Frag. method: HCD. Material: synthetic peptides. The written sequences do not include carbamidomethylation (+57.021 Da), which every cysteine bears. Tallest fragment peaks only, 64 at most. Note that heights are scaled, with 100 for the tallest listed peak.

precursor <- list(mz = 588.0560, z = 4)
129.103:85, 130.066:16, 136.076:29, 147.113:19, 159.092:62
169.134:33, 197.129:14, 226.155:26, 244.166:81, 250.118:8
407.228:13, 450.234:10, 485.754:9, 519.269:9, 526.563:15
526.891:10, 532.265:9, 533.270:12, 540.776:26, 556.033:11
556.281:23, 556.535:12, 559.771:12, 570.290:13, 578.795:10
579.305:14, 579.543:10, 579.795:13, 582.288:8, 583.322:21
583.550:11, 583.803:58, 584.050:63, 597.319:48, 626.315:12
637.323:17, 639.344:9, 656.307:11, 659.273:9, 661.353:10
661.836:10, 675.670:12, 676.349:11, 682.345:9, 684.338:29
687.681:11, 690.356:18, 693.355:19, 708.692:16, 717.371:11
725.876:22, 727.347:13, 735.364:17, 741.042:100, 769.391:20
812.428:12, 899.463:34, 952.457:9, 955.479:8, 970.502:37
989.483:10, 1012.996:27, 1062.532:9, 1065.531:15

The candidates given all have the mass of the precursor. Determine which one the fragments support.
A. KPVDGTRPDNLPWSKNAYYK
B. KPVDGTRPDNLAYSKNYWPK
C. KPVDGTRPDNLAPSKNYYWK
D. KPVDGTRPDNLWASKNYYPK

Which one? D, KPVDGTRPDNLWASKNYYPK. The counts of b and y ions that match are 13 for A, 13 for B, 12 for C and 24 for D.

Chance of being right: 0.99
Fragment matches: y1-H2O at 129.103, immonium Y at 136.076, y1 at 147.113, immonium W at 159.092, int(PV-CO) at 169.134, int(PV) at 197.129, b2 at 226.155, y2 at 244.166, y3 at 407.228, y7++ at 450.234, y8++ at 485.754, b10-NH3++ at 532.265, b10++ at 540.776, y19++++ at 556.033, y19++++ isotope at 556.281, y19++++ 2nd isotope at 556.535, y4 at 570.290, y9++ at 578.795, prec-H2O++++ at 583.550, prec-NH3++++ at 583.803, prec-NH3++++ isotope at 584.050, b11++ at 597.319, y16+++ at 637.323, y17+++ at 675.670, y5 at 684.338, b12++ at 690.356, y18+++ at 708.692, b13-NH3++ at 717.371, b13++ at 725.876, y19+++ at 741.042, b14++ at 769.391, y6 at 812.428, y7 at 899.463, y16++ at 955.479, y8 at 970.502, y17++ at 1012.996, y18++ at 1062.532